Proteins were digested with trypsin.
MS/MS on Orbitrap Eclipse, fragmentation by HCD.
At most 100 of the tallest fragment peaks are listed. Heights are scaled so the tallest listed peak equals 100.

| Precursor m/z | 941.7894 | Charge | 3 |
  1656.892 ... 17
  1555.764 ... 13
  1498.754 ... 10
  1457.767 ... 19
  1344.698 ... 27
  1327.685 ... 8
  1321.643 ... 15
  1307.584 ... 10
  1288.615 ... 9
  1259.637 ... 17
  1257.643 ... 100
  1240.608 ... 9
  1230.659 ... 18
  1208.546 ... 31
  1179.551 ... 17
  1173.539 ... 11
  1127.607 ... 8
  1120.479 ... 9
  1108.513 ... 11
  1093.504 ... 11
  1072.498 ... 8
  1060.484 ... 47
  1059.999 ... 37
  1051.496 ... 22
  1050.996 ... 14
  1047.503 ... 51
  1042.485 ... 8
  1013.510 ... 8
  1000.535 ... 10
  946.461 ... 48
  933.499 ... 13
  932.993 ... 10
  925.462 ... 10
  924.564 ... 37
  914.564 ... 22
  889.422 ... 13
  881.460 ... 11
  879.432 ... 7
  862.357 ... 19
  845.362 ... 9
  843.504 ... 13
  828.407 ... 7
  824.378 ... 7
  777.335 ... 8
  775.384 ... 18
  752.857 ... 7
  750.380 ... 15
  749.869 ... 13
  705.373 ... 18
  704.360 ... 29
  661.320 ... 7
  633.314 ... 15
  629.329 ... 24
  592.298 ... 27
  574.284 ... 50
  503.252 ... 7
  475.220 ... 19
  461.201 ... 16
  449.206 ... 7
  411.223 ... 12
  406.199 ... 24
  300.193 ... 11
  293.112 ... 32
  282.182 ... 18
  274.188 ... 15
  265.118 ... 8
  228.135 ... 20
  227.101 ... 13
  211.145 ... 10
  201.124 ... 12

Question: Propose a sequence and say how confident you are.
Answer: YEISVIPEYSSGPGSPLTGNAATEEVR (firm)

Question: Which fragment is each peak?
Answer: 274.188 y2 | 633.314 y5 | 704.360 y6 | 775.384 y7 | 889.422 y8 | 946.461 y9 | 1047.503 y10 | 1257.643 y12 | 629.329 y12²⁺ | 1344.698 y13 | 1498.754 y15 | 749.869 y15²⁺ | 1555.764 y16 | 1059.999 y21²⁺ | 293.112 b2 | 406.199 b3 | 592.298 b5 | 705.373 b6 | 1240.608 y12-NH3 | 1050.996 y21-H2O²⁺ | 1051.496 y21-NH3²⁺ | 1321.643 y26-H2O²⁺ | 475.220 b4-H2O | 574.284 b5-H2O | 265.118 a2 | 201.124 internal-IS | 211.145 internal-IP | 227.101 internal-PE | 282.182 internal-ISV-H2O | 300.193 internal-ISV | 503.252 internal-IPEY

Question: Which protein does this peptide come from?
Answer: Collagen alpha-1(XII) chain (H671_4g11986, A0A061I412), residues 788 to 814 (not unique: other genes encoding it, 1).